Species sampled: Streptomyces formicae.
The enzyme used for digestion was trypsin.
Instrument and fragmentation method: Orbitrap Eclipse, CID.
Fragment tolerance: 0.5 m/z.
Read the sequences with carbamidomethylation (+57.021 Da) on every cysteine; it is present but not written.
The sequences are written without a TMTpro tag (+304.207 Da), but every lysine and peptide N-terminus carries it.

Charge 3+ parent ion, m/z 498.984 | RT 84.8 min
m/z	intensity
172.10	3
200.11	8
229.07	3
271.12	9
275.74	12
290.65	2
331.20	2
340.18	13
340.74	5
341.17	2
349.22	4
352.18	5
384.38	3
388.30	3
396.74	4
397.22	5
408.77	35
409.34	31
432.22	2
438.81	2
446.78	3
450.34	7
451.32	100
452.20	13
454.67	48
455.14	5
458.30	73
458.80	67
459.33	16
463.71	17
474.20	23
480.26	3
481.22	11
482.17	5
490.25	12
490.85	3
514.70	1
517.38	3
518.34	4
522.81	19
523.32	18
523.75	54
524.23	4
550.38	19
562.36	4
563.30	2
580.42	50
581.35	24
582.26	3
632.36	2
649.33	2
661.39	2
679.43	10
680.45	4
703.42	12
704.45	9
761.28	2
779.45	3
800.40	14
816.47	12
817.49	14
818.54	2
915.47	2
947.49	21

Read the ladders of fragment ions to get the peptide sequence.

Precursor record: m/z 498.984 | charge 3+ | neutral mass 1493.930 Da.

y-ion series, C-terminus onward, starting at 19.018 (water plus a proton):
y1 451.32: +432.30 = K(+304.21)
y2 580.42: +129.10 = E
y3 679.43: +99.01 = V
Gap between the last y ion and the whole peptide (MH+): 815.51 = residues not identified by this step

For the b series, read from the N-terminus and start from a proton (1.007):
b? 632.36: +631.35 = residues not identified by this step
b? 703.42: +71.06 = A
b? 816.47: +113.05 = L/I
Step from the final b ion to the whole peptide (MH+ - H2O): 660.46 = residues not identified by this step

Putting the steps together: <631.35>ALVEK. This is not a full sequence. Any L could be I.

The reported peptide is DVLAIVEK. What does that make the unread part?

[TMTpro]-DVL accounts for the 631.35 gap (calc. 631.387).
Calculated mass 1493.931 Da; observed 1493.930 Da.

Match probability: 99%
Matched peaks:
| m/z | ion |
|---|---|
| 451.32 | y1 |
| 458.30 | b6^2 |
| 580.42 | y2 |
| 408.77 | b5^2 |
| 581.35 | y2 iso1 |
| 522.81 | b7^2 |
| 452.20 | y1 iso1 |
| 340.18 | y3^2 |
| 703.42 | b4 |
| 816.47 | b5 |
| 679.43 | y3 |
| 352.18 | b4^2 |
| 680.45 | y3 iso1 |
| 396.74 | y4^2 |
| 562.36 | y2-H2O |
| 432.22 | y5^2 |
| 563.30 | y2-H2O iso1 |
| 632.36 | b3 |